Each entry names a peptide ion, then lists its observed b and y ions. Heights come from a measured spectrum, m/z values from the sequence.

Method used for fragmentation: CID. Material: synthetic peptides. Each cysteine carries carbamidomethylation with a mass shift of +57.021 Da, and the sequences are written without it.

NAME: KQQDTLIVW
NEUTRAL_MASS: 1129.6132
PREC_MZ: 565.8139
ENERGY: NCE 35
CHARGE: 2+
mass/charge | Abundance [%] | Ion
----- | ----- | -----
205.0972 | 37 | y(1)
257.1608 | 1 | b(2)
301.1506 | 1 | b(5)(2+)
304.1656 | 47 | y(2)
357.6927 | 1 | b(6)(2+)
385.2194 | 1 | b(3)
414.2347 | 9 | b(7)(2+)
417.2496 | 5 | y(3)
463.7689 | 35 | b(8)(2+)
500.2463 | 1 | b(4)
530.3337 | 2 | y(4)
601.2940 | 3 | b(5)
631.3813 | 1 | y(5)
714.3781 | 10 | b(6)
746.4083 | 1 | y(6)
827.4622 | 77 | b(7)
874.4669 | 1 | y(7)
926.5306 | 100 | b(8)
1002.5255 | 1 | y(8)
END

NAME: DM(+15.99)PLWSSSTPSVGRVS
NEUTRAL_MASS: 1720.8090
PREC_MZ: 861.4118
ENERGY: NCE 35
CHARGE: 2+
mass/charge | Abundance [%] | Ion
----- | ----- | -----
263.0696 | 2 | b(2)
360.1224 | 1 | b(3)
361.2194 | 2 | y(3)
418.2408 | 18 | y(4)
445.2405 | 3 | y(9)(2+)
473.2065 | 13 | b(4)
517.3093 | 4 | y(5)
532.2725 | 1 | y(11)(2+)
604.3413 | 2 | y(6)
625.3122 | 1 | y(12)(2+)
659.2858 | 28 | b(5)
681.8542 | 1 | y(13)(2+)
701.3940 | 74 | y(7)
730.3806 | 100 | y(14)(2+)
746.3178 | 8 | b(6)
759.3563 | 12 | b(14)(2+)
802.4418 | 16 | y(8)
803.8983 | 8 | y(15)(2+)
808.8905 | 34 | b(15)(2+)
833.3498 | 13 | b(7)
889.4738 | 11 | y(9)
920.3818 | 5 | b(8)
976.5058 | 18 | y(10)
1021.4295 | 17 | b(9)
1063.5378 | 55 | y(11)
1118.4823 | 1 | b(10)
1205.5143 | 1 | b(11)
1249.6172 | 30 | y(12)
1304.5828 | 11 | b(12)
1361.6042 | 1 | b(13)
1362.7012 | 1 | y(13)
1459.7540 | 17 | y(14)
1517.7053 | 1 | b(14)
END

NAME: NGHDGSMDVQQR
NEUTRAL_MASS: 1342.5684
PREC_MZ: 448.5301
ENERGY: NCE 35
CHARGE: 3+
mass/charge | Abundance [%] | Ion
----- | ----- | -----
155.0689 | 1 | b(3)(2+)
172.0717 | 1 | b(2)
175.1190 | 7 | y(1)
216.1217 | 2 | y(3)(2+)
241.0931 | 1 | b(5)(2+)
265.6559 | 9 | y(4)(2+)
284.6091 | 2 | b(6)(2+)
303.1775 | 31 | y(2)
323.1694 | 11 | y(5)(2+)
350.1294 | 10 | b(7)(2+)
388.6896 | 9 | y(6)(2+)
407.6429 | 33 | b(8)(2+)
424.1575 | 5 | b(4)
431.2361 | 100 | y(3)
432.2056 | 27 | y(7)(2+)
457.1771 | 14 | b(9)(2+)
460.7164 | 1 | y(8)(2+)
481.1790 | 3 | b(5)
521.2064 | 18 | b(10)(2+)
530.3045 | 13 | y(4)
568.2110 | 8 | b(6)
585.2357 | 11 | b(11)(2+)
586.7593 | 10 | y(10)(2+)
645.3315 | 17 | y(5)
699.2515 | 9 | b(7)
776.3719 | 1 | y(6)
814.2784 | 14 | b(8)
863.4040 | 1 | y(7)
913.3469 | 2 | b(9)
END

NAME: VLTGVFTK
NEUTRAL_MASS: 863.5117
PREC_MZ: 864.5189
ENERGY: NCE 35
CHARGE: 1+
mass/charge | Abundance [%] | Ion
----- | ----- | -----
248.1605 | 1 | y(2)
314.2074 | 3 | b(3)
371.2289 | 12 | b(4)
395.2289 | 68 | y(3)
470.2973 | 24 | b(5)
494.2973 | 7 | y(4)
551.3188 | 33 | y(5)
617.3657 | 24 | b(6)
652.3665 | 100 | y(6)
718.4134 | 24 | b(7)
765.4505 | 12 | y(7)
END

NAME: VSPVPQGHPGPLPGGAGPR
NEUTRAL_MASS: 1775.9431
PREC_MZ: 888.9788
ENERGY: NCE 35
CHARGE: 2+
mass/charge | Abundance [%] | Ion
----- | ----- | -----
272.1717 | 1 | y(2)
284.1605 | 1 | b(3)
329.1932 | 2 | y(3)
383.2289 | 1 | b(4)
400.2303 | 1 | y(4)
411.2350 | 1 | y(9)(2+)
450.2403 | 1 | b(9)(2+)
457.2518 | 3 | y(5)
480.2816 | 1 | b(5)
488.2722 | 2 | y(11)(2+)
514.2732 | 5 | y(6)
527.2775 | 1 | b(11)(2+)
556.8016 | 2 | y(12)(2+)
585.3123 | 4 | y(13)(2+)
608.3402 | 1 | b(6)
611.3260 | 17 | y(7)
632.3458 | 3 | b(13)(2+)
665.3617 | 2 | b(7)
689.3673 | 6 | b(15)(2+)
697.8680 | 100 | y(15)(2+)
724.4100 | 2 | y(8)
747.4022 | 3 | y(16)(2+)
753.3966 | 1 | b(17)(2+)
795.9286 | 62 | y(17)(2+)
802.4206 | 42 | b(8)
821.4628 | 7 | y(9)
839.4446 | 13 | y(18)(2+)
878.4843 | 4 | y(10)
899.4734 | 1 | b(9)
956.4948 | 5 | b(10)
975.5370 | 98 | y(11)
1053.5476 | 3 | b(11)
1112.5959 | 6 | y(12)
1166.6317 | 10 | b(12)
1169.6174 | 6 | y(13)
1263.6844 | 1 | b(13)
1297.6760 | 2 | y(14)
1320.7059 | 1 | b(14)
1377.7274 | 1 | b(15)
1394.7288 | 24 | y(15)
1448.7645 | 1 | b(16)
1493.7971 | 1 | y(16)
1505.7859 | 1 | b(17)
1590.8500 | 1 | y(17)
1602.8387 | 1 | b(18)
END

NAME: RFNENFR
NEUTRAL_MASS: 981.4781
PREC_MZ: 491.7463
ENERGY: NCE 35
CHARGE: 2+
mass/charge | Abundance [%] | Ion
----- | ----- | -----
175.1190 | 32 | y(1)
274.1348 | 1 | b(4)(2+)
283.1401 | 1 | y(4)(2+)
304.1768 | 14 | b(2)
322.1874 | 17 | y(2)
331.1562 | 2 | b(5)(2+)
340.1616 | 2 | y(5)(2+)
404.6905 | 4 | b(6)(2+)
413.6957 | 1 | y(6)(2+)
418.2197 | 28 | b(3)
436.2303 | 100 | y(3)
547.2623 | 96 | b(4)
565.2729 | 14 | y(4)
661.3052 | 77 | b(5)
679.3158 | 46 | y(5)
808.3737 | 67 | b(6)
826.3842 | 95 | y(6)
END

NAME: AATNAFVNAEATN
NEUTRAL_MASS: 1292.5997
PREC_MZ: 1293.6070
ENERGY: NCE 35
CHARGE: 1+
mass/charge | Abundance [%] | Ion
----- | ----- | -----
429.2092 | 2 | b(5)
434.1881 | 1 | y(4)
505.2253 | 1 | y(5)
576.2776 | 4 | b(6)
619.2682 | 13 | y(6)
675.3461 | 18 | b(7)
718.3366 | 18 | y(7)
789.3890 | 15 | b(8)
860.4261 | 40 | b(9)
865.4050 | 11 | y(8)
936.4421 | 7 | y(9)
989.4687 | 72 | b(10)
1050.4851 | 4 | y(10)
1060.5059 | 81 | b(11)
1151.5327 | 9 | y(11)
1161.5535 | 100 | b(12)
1222.5698 | 1 | y(12)
END

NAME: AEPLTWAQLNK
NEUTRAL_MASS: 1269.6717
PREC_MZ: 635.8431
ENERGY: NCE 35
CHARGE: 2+
mass/charge | Abundance [%] | Ion
----- | ----- | -----
201.0870 | 1 | b(2)
261.1557 | 1 | y(2)
298.1397 | 1 | b(3)
374.2398 | 2 | y(3)
411.2238 | 2 | b(4)
430.7349 | 1 | y(7)(2+)
502.2984 | 3 | y(4)
512.2715 | 4 | b(5)
535.8033 | 100 | y(9)(2+)
573.3355 | 4 | y(5)
600.3246 | 1 | y(10)(2+)
698.3508 | 7 | b(6)
759.4148 | 5 | y(6)
769.3879 | 4 | b(7)
860.4625 | 5 | y(7)
897.4465 | 2 | b(8)
973.5466 | 1 | y(8)
1010.5306 | 3 | b(9)
1070.5994 | 10 | y(9)
1124.5735 | 2 | b(10)
END

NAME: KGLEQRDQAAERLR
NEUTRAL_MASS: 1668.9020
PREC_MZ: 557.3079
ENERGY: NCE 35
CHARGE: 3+
mass/charge | Abundance [%] | Ion
----- | ----- | -----
175.1190 | 5 | y(1)
186.1237 | 1 | b(2)
222.6557 | 8 | y(3)(2+)
278.6581 | 1 | b(5)(2+)
287.1770 | 1 | y(4)(2+)
288.2030 | 3 | y(2)
299.2078 | 1 | b(3)
322.6956 | 2 | y(5)(2+)
356.7086 | 1 | b(6)(2+)
358.2141 | 4 | y(6)(2+)
414.2221 | 21 | b(7)(2+)
422.2434 | 100 | y(7)(2+)
428.2504 | 8 | b(4)
444.3041 | 4 | y(3)
478.2514 | 4 | b(8)(2+)
479.7569 | 10 | y(8)(2+)
513.7700 | 6 | b(9)(2+)
549.2885 | 8 | b(10)(2+)
556.3090 | 1 | b(5)
557.8074 | 1 | y(9)(2+)
573.3467 | 3 | y(4)
613.8098 | 21 | b(11)(2+)
621.8367 | 24 | y(10)(2+)
644.3839 | 5 | y(5)
686.3580 | 8 | y(11)(2+)
691.8604 | 11 | b(12)(2+)
712.4100 | 4 | b(6)
715.4210 | 6 | y(6)
742.9000 | 10 | y(12)(2+)
748.4024 | 15 | b(13)(2+)
771.4108 | 55 | y(13)(2+)
827.4370 | 43 | b(7)
843.4796 | 6 | y(7)
955.4955 | 1 | b(8)
958.5065 | 2 | y(8)
1026.5327 | 1 | b(9)
1097.5698 | 1 | b(10)
1226.6124 | 3 | b(11)
END

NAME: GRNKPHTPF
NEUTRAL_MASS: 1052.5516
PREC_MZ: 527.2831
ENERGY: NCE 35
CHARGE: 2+
mass/charge | Abundance [%] | Ion
----- | ----- | -----
166.0863 | 2 | y(1)
263.1390 | 100 | y(2)
277.1639 | 7 | b(5)(2+)
328.1728 | 4 | b(3)
345.6934 | 26 | b(6)(2+)
364.1867 | 23 | y(3)
396.2172 | 60 | b(7)(2+)
444.7436 | 3 | b(8)(2+)
456.2677 | 46 | b(4)
501.2456 | 10 | y(4)
598.2984 | 6 | y(5)
690.3794 | 46 | b(6)
726.3933 | 1 | y(6)
791.4271 | 74 | b(7)
840.4363 | 1 | y(7)
888.4799 | 1 | b(8)
END